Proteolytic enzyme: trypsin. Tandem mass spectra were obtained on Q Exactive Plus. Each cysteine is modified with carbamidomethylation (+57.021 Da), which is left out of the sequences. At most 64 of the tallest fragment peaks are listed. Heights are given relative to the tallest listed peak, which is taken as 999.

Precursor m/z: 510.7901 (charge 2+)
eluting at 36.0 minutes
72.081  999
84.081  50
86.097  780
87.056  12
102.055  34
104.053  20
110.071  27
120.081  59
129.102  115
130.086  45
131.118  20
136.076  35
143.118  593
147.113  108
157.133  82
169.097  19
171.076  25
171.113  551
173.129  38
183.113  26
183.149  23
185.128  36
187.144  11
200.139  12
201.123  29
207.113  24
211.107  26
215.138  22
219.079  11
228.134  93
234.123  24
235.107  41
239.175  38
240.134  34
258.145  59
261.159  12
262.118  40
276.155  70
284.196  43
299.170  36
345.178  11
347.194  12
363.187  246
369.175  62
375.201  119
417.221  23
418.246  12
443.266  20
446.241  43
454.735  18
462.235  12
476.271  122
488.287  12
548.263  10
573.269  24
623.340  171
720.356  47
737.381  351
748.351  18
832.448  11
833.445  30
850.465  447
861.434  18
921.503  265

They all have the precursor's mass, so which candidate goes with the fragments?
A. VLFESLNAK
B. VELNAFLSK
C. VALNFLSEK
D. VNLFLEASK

C
Per candidate, the matched b and y ions number 2 for A, 2 for B, 10 for C and 2 for D.

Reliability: secure, 99%
Peak labels: 72.081 is immonium V | 84.081 is immonium K-NH3 | 86.097 is immonium L/I | 87.056 is immonium N | 102.055 is immonium E | 120.081 is immonium F | 129.102 is y1-H2O | 130.086 is y1-NH3 | 143.118 is a2 | 147.113 is y1 | 157.133 is internal AL-CO | 171.113 is b2 | 173.129 is internal LS-CO | 183.113 is internal LS-H2O | 185.128 is internal AL | 200.139 is internal LN-CO | 201.123 is internal LS | 228.134 is internal LN | 234.123 is internal NF-CO | 258.145 is y2-H2O | 261.159 is internal FL | 262.118 is internal NF | 276.155 is y2 | 284.196 is b3 | 299.170 is internal ALN | 345.178 is y3-H2O | 363.187 is y3 | 375.201 is internal LNF | 417.221 is y7-NH3(2+) | 446.241 is internal ALNF | 462.235 is internal NFLS | 476.271 is y4 | 488.287 is internal LNFL | 623.340 is y5 | 720.356 is y6-NH3 | 737.381 is y6 | 832.448 is y7-H2O | 833.445 is y7-NH3 | 850.465 is y7 | 921.503 is y8